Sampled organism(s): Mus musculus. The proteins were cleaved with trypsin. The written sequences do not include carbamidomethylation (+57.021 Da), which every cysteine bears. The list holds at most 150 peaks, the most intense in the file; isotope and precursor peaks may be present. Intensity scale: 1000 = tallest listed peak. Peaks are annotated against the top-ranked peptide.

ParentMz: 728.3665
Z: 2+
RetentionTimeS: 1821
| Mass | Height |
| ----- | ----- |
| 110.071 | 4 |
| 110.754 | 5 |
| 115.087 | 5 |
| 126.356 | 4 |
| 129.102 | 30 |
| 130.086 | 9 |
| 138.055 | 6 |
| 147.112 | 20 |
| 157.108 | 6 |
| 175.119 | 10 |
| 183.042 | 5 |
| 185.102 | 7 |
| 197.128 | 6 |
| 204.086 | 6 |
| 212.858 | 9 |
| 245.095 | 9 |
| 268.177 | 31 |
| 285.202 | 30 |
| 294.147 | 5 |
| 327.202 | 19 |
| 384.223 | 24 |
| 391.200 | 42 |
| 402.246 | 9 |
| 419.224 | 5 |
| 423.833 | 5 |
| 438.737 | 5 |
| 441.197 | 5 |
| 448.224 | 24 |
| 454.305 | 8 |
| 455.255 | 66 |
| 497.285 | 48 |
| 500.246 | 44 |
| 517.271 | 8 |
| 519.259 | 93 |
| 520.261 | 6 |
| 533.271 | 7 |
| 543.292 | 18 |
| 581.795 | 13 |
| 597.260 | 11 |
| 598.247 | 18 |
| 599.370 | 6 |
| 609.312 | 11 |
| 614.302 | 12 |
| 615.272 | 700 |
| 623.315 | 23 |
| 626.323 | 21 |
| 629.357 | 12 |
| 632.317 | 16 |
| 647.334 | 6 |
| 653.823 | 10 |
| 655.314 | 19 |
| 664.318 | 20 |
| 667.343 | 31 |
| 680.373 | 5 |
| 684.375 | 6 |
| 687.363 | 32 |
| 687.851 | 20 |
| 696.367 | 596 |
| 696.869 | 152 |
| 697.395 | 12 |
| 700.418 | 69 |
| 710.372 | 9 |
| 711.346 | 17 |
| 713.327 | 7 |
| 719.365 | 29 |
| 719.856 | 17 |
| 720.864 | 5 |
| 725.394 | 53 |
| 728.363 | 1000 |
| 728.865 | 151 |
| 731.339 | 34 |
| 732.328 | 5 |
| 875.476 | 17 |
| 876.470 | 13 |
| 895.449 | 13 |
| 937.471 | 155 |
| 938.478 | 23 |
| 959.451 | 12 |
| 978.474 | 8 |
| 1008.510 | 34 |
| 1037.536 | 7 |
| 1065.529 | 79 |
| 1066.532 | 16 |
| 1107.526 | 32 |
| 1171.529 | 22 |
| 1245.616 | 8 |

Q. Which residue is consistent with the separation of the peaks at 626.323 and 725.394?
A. With a residue mass of 99.068, valine (V) matches the gap of 99.071.

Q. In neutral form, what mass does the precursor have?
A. 1454.718 Da, found by subtracting 1.00728 from the m/z and multiplying the difference by 2.

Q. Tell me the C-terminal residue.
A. Lysine (K)

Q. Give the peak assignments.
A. 147.112: y_1, 294.147: y_2, 391.200: y_3, 448.224: y_4, 519.259: y_5, 731.339: y_7, 959.451: y_9, 1171.529: y_11, 664.318: y_12++, 285.202: b_2, 497.285: b_4, 626.323: b_5, 725.394: b_6, 937.471: b_8, 1008.510: b_9, 1065.529: b_10, 533.271: b_10++, 581.795: b_11++, 655.314: b_12++, 129.102: y_1-H2O, 130.086: y_1-NH3, 327.202: y_3-CH4SO, 384.223: y_4-CH4SO, 667.343: y_7-CH4SO, 713.327: y_7-H2O, 895.449: y_9-CH4SO, 1107.526: y_11-CH4SO, 632.317: y_12-CH4SO++, 268.177: b_2-NH3, 1245.616: b_12-CH4SO, 697.395: a_6, 1037.536: a_10, 696.367: precursor-CH4SO++, 719.365: precursor-H2O++, 719.856: precursor-NH3++, 728.363: precursor++, 441.197: internal-PDEV, 520.261: y_5 13C, 696.869: precursor-CH4SO++ 13C, 728.865: precursor++ 13C, 938.478: b_8 13C, 1066.532: b_10 13C

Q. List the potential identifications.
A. KRPDEVPDAGPM[Oxidation]K
Chance of being right: 99%

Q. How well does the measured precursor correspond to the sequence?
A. -0.2 ppm, based on a calculated m/z of 728.3667.

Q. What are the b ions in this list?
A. b2, b4, b5, b6, b8, b9, b10, b11 and b12.

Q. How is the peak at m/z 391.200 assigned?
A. m/z 391.200 corresponds to y_3, i.e. the last 3 residues (PMK), charge 1+.

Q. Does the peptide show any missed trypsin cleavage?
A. Total missed: 1 (after K1).